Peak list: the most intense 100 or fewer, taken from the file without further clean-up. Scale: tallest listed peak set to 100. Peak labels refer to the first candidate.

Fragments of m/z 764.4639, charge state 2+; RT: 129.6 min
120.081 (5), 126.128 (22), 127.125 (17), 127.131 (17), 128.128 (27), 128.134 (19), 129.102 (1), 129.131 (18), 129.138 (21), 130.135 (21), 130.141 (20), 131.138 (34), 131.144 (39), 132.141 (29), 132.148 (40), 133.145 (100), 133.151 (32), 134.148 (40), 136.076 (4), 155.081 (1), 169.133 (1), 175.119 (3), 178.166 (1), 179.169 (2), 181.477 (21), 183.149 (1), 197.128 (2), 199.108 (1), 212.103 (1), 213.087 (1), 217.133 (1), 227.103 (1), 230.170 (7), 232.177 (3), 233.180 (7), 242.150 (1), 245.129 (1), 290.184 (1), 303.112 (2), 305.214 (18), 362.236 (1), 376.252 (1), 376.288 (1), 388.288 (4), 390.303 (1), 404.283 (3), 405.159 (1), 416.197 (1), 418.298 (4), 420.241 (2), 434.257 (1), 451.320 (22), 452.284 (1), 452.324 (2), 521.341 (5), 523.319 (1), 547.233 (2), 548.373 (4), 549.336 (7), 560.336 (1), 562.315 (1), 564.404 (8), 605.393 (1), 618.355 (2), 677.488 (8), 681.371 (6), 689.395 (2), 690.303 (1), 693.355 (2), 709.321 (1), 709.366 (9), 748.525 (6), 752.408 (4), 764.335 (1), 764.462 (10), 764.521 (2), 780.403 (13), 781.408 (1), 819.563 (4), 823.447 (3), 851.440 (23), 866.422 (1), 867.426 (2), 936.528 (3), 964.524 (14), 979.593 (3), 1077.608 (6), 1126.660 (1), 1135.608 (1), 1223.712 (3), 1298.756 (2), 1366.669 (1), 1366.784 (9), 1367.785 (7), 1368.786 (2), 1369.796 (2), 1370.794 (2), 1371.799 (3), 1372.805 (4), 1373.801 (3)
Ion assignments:
- immonium F, 120.081
- tag reporter, 126.128
- tag reporter, 127.125
- tag reporter, 127.131
- tag reporter, 128.128
- tag reporter, 128.134
- tag reporter, 129.131
- tag reporter, 129.138
- tag reporter, 130.135
- tag reporter, 130.141
- tag reporter, 131.138
- tag reporter, 131.144
- tag reporter, 132.141
- tag reporter, 132.148
- tag reporter, 133.145
- tag reporter, 133.151
- tag reporter, 134.148
- internal C(cam)AA, 303.112
- whole tag, 305.214
- internal C(cam)AAL, 416.197
- y1, 451.320
- y1+i, 452.324
- a2, 521.341
- b2, 549.336
- y2, 564.404
- y3, 677.488
- a3, 681.371
- b3, 709.366
- y4, 748.525
- a4, 752.408
- p(2+), 764.462
- b4, 780.403
- b4+i, 781.408
- y5, 819.563
- a5, 823.447
- b5, 851.440
- a6, 936.528
- b6, 964.524
- y6, 979.593
- b7, 1077.608
- y7, 1126.660
Candidates:
1) (tmtpro)-PFC(cam)AALLK(tmtpro) [99%]
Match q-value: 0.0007

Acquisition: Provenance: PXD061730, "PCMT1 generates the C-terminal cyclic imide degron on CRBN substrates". Species in the dataset: Homo sapiens and Mus musculus. Urea lysis, reduction and alkylation, methanol-chloroform precipitation, Lys-C/trypsin digestion, TMTpro 16-plex labelling, high-pH reverse-phase fractionation into 20 pooled fractions, LC-MS/MS on an Orbitrap Eclipse. Sample details: run type: fraction series; material: hippocampus; tmt channels: wild type and Crbn knockout mice (4 each); fraction: 14. The proteins underwent trypsin digestion. Note that the data were acquired on Orbitrap Eclipse with HCD fragmentation.